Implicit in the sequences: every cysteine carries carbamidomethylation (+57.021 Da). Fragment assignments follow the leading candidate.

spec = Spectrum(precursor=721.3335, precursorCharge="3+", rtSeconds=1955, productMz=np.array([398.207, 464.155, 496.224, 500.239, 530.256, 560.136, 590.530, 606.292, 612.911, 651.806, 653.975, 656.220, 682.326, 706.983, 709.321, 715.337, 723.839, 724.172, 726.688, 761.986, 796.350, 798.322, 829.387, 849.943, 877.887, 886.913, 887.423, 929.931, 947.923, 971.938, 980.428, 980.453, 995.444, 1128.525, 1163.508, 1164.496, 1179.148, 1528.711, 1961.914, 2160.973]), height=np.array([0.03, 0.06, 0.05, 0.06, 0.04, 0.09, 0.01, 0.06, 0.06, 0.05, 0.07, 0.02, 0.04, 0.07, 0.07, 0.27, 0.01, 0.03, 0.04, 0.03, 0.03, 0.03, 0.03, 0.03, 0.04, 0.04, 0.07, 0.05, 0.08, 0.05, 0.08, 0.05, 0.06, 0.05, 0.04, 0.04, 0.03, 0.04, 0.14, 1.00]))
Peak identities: 715.337: y5 | 500.239: y7^2+ +HF | 1528.711: y12 | 829.387: y13^2+ +E | 980.453: y16^2+ +TSN | 1163.508: b11 | 929.931: b16^2+ | 877.887: y14-NH3^2+ | 971.938: y16-NH3^2+
Peptide call: TTTSNEDKASQHFTYFQ(deam)R
P(correct): 80%
Lower-ranked matches: anything else (prob. 20%)
Neutral mass: 2160.979 Da

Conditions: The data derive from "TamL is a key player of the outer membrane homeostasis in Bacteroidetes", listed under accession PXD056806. The sample was prepared from Flavobacterium johnsoniae. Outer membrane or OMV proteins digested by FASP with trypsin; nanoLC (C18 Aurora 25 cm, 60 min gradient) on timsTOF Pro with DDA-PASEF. Conditions of this sample: medium: CYE medium. Proteolytic enzyme: trypsin. Measurements were performed with timsTOF Pro as the instrument.